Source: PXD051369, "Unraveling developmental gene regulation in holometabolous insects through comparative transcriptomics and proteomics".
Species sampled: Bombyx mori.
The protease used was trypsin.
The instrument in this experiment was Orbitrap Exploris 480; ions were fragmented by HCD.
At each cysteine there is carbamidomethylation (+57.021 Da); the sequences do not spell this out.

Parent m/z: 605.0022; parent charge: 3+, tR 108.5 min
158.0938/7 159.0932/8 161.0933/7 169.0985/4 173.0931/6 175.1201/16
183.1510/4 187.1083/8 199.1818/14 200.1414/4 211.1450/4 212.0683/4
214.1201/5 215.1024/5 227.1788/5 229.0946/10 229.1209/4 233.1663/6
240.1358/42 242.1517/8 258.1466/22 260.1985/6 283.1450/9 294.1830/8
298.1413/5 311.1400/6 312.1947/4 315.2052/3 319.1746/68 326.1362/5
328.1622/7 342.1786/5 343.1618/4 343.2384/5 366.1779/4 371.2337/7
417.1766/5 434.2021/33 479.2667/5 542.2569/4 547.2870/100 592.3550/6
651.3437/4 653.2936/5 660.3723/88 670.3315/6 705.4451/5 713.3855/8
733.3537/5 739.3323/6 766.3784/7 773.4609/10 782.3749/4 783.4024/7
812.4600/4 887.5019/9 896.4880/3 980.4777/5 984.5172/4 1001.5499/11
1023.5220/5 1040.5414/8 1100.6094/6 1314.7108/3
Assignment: GSIIQN(deam)VVNNLIIDGSR
Chance of being right: 95%
PTMs: deamidation on N6
Chemical formula: C77H133N23O27
Matched intensity: 76%
Cleavages seen: 12 of 16
Source protein: Low molecular mass lipoprotein PBMHPC-21 (P09337)
Protein positions: 62-78
Observed mass: 1811.985 Da
Order not shown by the fragments: G1-I3, N6-V7, G15-S16
Fragment assignments:
- y5, 547.29
- y6, 660.37
- y3, 319.17
- b3-H2O, 240.14
- y4, 434.20
- b3, 258.15
- y1, 175.12
- int(II-CO), 199.18
- y9, 1001.55
- y7, 773.46
- int(NN), 229.09
- y8, 887.50
- b7, 713.39
- int(IQ), 242.15
- b10, 1040.54
- int(N(deam)V-CO), 187.11
- b4, 371.23
- int(VNN), 328.16
- y1-NH3, 158.09
- y10, 1100.61
- int(VN), 214.12
- a4, 343.24
- int(N(deam)V), 215.10
- y4-NH3, 417.18
- int(NNL), 342.18
- int(II), 227.18
- b10-NH3, 1023.52
- int(QN(deam)V), 343.16
- b8, 812.46
- int(ID), 229.12
- y9-NH3, 984.52
- y12, 1314.71